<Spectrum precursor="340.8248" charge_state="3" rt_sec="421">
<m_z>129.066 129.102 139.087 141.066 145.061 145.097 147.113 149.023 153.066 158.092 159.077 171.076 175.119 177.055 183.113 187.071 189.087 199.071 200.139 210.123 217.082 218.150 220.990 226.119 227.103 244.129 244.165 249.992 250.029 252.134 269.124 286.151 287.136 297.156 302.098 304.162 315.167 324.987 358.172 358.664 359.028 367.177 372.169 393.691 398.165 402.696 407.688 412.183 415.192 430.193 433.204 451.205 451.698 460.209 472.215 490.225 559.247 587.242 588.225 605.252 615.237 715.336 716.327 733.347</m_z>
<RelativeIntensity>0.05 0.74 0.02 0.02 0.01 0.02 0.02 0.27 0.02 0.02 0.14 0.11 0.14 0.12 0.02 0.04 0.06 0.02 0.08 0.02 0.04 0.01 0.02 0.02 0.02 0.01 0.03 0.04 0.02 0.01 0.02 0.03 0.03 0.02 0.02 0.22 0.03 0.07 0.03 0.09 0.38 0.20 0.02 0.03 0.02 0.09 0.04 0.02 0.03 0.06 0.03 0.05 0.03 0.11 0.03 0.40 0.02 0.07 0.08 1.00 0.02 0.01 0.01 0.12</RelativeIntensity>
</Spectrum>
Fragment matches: 158.092 is y1-NH3 | 159.077 is internal DA-CO | 175.119 is y1 | 187.071 is internal DA | 189.087 is a2 | 199.071 is b2-H2O | 200.139 is internal AK | 217.082 is b2 | 244.129 is internal KN[Deamidated] | 286.151 is y2-H2O | 287.136 is y2-NH3 | 302.098 is internal N[Deamidated]GE | 304.162 is y2 | 315.167 is internal DAK | 358.172 is y6-H2O++ | 358.664 is y6-NH3++ | 367.177 is y6++ | 393.691 is y7-H2O++ | 402.696 is y7++ | 415.192 is y3-H2O | 430.193 is internal DAKN[Deamidated] | 433.204 is y3 | 451.205 is y8-H2O++ | 451.698 is y8-NH3++ | 460.209 is y8++ | 472.215 is y4-H2O | 490.225 is y4 | 587.242 is y5-H2O | 588.225 is y5-NH3 | 605.252 is y5 | 715.336 is y6-H2O | 716.327 is y6-NH3 | 733.347 is y6
Putative peptide: TDAKN[Deamidated]GEER - 0.99
Precursor error: +0.6 ppm
Matched intensity: 60%
Species: Homo sapiens
Neutral mass: 1019.453 Da
Order not fixed by the main ion series: none

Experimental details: The biological material was derived from Homo sapiens. Sample conditions: clinical group: histologically normal; time: adult; material: urinary bladder; extract: SDS-PAGE gel protein fractionation; method: gel fractionation, LTQ Orbitrap Elite; fraction: 10. Digestion protease: trypsin. Dissociation method: HCD.